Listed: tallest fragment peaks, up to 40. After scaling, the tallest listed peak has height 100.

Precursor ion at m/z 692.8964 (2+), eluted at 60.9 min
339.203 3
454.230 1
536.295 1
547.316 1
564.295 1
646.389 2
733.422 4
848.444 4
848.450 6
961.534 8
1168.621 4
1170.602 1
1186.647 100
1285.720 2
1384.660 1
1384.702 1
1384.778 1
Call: VVPQIDSVTSAIR (confidence 99%)
Formula: C60H105N17O20
Monoisotopic mass: 1383.7722 Da
Intensity explained: 91%
Bonds covered: 7 of 12
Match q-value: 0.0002
Observed mass: 1383.778 Da
Residues whose order the peaks leave open: P3-Q4, T9-R13
Peaks accounted for: 339.203: int PQI | 454.230: int PQID | 536.295: y10-H2O++ | 547.316: y5+ | 646.389: y6+ | 733.422: y7+ | 848.450: y8+ | 961.534: y9+ | 1186.647: y11+ | 1285.720: y12+ | 1384.778: p+

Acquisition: The protease here was trypsin. The instrument used was timsTOF HT.